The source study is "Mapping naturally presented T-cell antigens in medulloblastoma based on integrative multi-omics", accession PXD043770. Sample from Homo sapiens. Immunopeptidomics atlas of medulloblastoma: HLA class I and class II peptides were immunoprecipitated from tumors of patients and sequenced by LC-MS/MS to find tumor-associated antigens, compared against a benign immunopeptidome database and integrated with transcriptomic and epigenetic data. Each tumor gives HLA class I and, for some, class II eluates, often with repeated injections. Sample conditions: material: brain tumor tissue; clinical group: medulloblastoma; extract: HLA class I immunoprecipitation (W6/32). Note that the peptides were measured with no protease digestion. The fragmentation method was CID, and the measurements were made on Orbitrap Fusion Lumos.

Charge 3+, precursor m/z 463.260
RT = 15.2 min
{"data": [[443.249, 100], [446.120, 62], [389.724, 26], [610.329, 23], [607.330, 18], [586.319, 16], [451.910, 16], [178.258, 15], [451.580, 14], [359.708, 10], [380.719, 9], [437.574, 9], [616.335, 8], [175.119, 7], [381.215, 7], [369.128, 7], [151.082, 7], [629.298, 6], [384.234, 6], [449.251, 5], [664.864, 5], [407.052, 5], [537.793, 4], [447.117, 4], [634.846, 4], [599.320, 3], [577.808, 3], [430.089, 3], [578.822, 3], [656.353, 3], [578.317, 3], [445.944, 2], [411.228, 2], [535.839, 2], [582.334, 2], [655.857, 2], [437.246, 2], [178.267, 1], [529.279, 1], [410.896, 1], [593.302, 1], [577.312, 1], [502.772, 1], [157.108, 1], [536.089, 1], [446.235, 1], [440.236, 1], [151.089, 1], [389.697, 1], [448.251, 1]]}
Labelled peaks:
m/z 175.119: y1
m/z 389.724: y5^2
m/z 502.772: y7^2
m/z 616.335: y9^2
m/z 411.228: y9^3
m/z 384.234: b3
m/z 610.329: b5
m/z 529.279: b8^2
m/z 607.330: b9^2
m/z 157.108: y1-H2O
m/z 381.215: y5-NH3^2
m/z 593.302: b5-NH3
m/z 582.334: a5
Candidate: RVQPEYQRRR - 0.99
PTMs: none
Molecular formula: C58H98N24O16
Monoisotopic mass: 1386.7593 Da
Matched intensity: 24%
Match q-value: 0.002
Observed mass: 1386.758 Da